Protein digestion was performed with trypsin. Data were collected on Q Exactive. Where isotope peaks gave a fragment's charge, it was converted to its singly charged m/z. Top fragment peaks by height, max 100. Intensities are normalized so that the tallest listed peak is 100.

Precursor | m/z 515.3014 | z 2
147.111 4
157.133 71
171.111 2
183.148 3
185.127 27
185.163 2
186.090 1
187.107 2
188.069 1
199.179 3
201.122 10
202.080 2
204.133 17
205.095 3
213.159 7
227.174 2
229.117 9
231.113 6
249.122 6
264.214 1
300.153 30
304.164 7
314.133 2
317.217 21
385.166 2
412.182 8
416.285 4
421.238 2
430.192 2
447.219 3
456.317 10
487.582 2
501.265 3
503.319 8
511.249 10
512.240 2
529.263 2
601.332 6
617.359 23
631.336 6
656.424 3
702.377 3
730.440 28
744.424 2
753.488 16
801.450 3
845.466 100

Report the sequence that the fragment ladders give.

The neutral mass of the precursor (m/z 515.3014, 2+) is 1028.588 Da.

From a start of water plus a proton (19.018), the y ions read from the C-terminal end:
y1 147.111: +128.093 = K
y2 204.133: +57.022 = G
y3 317.217: +113.084 = L/I
y4 416.285: +99.068 = V
y5 503.319: +87.034 = S
y6 617.359: +114.040 = N
y7 730.440: +113.081 = L/I
y8 845.466: +115.026 = D
Delta (MH+ - last y): 184.13 = possibly A + L/I

b series read N-terminus first; origin at a proton (1.007):
b2 185.127: +184.120 = possibly A + L/I
b3 300.153: +115.026 = D

Putting the steps together: {184.120}DLNSVLGK. This is not a full sequence. L stands for leucine or isoleucine, which have the same mass.

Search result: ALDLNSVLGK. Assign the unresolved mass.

- AL: calculated 184.121, observed 184.120
The whole peptide comes to 1028.587 Da, against 1028.588 measured.

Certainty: 0.99
Fragment annotation: 147.111 is y1+ +K | 204.133 is y2+ +G | 317.217 is y3+ +L | 416.285 is y4+ +V | 503.319 is y5+ +S | 617.359 is y6+ +N | 730.440 is y7+ +L | 845.466 is y8+ +D | 185.127 is b2+ +AL | 300.153 is b3+ +D | 187.107 is y2-NH3+ | 157.133 is a2+ | 171.111 is internal LG | 185.163 is internal VL-CO | 201.122 is internal LD-CO | 202.080 is internal NS | 213.159 is internal VL | 229.117 is internal LD | 430.192 is internal DLNS